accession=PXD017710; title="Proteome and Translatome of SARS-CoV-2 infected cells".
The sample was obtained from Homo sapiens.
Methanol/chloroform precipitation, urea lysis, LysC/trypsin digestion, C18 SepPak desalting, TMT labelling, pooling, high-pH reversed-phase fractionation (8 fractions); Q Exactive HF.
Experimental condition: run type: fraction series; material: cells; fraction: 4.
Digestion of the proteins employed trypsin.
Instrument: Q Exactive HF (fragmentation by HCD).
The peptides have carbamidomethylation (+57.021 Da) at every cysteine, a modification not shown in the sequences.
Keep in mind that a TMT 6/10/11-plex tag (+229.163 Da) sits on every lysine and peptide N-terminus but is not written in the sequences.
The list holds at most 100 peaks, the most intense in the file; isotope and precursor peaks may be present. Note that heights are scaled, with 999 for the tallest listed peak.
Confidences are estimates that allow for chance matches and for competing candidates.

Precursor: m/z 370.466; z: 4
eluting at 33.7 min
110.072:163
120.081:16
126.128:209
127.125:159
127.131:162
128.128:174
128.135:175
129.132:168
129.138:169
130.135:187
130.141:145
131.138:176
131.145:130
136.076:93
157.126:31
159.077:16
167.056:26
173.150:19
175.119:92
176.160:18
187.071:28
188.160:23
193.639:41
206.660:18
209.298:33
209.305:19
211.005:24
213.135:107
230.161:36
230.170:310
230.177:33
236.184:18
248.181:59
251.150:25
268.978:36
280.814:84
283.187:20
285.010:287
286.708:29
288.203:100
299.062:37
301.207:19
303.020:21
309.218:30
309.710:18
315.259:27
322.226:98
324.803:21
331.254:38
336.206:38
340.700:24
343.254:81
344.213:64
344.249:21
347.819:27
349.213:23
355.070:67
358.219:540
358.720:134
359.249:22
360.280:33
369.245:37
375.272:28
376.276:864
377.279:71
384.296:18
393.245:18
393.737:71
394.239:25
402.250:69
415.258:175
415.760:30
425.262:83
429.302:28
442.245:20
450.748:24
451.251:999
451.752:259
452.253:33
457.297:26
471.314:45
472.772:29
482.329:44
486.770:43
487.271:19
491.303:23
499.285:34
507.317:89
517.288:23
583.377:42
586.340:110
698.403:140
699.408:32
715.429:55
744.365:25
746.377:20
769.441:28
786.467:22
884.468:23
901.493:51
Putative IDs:
- RLTDADAMK, almost certain
PTMs: only the fixed ones
Elemental formula: C57[13C]8H113N15[15N]2O19S
Calculated mass: 1477.8328 Da
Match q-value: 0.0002
Protein match: ATP synthase F(1) complex subunit alpha, mitochondrial (ATP5F1A, P25705)
Protein's organism: Homo sapiens
Observed mass: 1477.835 Da
Stretches of unproven order: L2-D4
Fragment matches: b6++ 451.251; y1 376.276; b4++ 358.219; tag ion 230.170; b6++ M+1 451.752; reporter ion 126.128; reporter ion 130.135; reporter ion 131.138; reporter ion 128.135; reporter ion 128.128; reporter ion 129.138; reporter ion 129.132; reporter ion 127.131; reporter ion 127.125; reporter ion 130.141; b4-NH3 698.403; b4++ M+1 358.720; reporter ion 131.145; y2 507.317; y1 M+1 377.279; b5++ 393.737; b4 715.429; b6 901.493; b2-NH3 482.329; b7++ 486.770; b3-NH3 583.377; b1++ 193.639; b6++ M+2 452.253; b4-NH3 M+1 699.408; int(DA) 187.071; b5-NH3 769.441; b5++ M+1 394.239; b4-H2O++ 349.213; b6-NH3 884.468; y1-NH3 359.249; b5 786.467; b6-H2O++ 442.245; b7++ M+1 487.271; int(DA-CO) 159.077